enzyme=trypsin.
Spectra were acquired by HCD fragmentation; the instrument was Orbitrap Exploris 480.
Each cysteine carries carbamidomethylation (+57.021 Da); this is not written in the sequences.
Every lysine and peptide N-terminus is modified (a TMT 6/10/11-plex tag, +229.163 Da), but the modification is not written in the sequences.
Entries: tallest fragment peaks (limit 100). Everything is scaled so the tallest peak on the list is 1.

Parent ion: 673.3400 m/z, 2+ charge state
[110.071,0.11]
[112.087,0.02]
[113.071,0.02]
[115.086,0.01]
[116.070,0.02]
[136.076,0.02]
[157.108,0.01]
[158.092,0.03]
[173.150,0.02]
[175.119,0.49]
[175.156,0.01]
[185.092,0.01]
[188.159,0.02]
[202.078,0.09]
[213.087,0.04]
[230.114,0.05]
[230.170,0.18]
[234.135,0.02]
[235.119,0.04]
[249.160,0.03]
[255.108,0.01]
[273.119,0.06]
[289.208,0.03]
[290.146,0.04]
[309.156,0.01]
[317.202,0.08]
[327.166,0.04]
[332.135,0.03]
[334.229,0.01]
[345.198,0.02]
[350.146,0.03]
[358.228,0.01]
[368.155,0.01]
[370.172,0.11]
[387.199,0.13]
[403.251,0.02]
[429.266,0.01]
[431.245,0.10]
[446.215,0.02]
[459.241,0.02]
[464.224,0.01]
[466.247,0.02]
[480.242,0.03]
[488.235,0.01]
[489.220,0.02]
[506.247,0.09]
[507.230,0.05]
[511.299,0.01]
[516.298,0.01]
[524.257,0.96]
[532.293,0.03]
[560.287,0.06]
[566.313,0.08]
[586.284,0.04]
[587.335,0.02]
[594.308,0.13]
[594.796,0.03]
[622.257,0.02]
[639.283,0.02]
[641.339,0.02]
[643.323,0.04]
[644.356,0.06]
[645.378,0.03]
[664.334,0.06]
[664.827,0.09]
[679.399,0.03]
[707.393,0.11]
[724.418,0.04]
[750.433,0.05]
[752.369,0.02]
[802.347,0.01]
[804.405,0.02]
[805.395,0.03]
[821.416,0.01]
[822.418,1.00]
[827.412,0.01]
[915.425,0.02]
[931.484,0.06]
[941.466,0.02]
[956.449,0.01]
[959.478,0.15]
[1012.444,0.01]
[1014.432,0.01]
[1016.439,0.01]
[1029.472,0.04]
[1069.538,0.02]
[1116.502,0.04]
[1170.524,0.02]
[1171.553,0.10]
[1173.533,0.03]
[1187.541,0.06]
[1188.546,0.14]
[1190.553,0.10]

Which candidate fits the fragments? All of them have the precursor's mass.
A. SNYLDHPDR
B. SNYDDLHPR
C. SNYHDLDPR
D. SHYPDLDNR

A, namely SNYLDHPDR.

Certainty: 0.99
Annotation:
175.119: y1
290.146: y2
387.199: y3
524.257: y4
639.283: y5
752.369: y6
915.425: y7
1029.472: y8
317.202: b1
431.245: b2
594.308: b3
707.393: b4
822.418: b5
959.478: b6
480.242: b6²⁺
1171.553: b8
586.284: b8²⁺
157.108: y1-H2O
158.092: y1-NH3
273.119: y2-NH3
370.172: y3-NH3
506.247: y4-H2O
507.230: y4-NH3
622.257: y5-NH3
1012.444: y8-NH3
804.405: b5-H2O
805.395: b5-NH3
941.466: b6-H2O
289.208: a1
403.251: a2
566.313: a3
679.399: a4
931.484: a6
664.334: parent-H2O²⁺
664.827: parent-NH3²⁺
185.092: internal PD-CO
213.087: internal PD
235.119: internal HP
350.146: internal DHP
110.071: H immonium
112.087: R-NH3 immonium
136.076: Y immonium
230.170: tag ion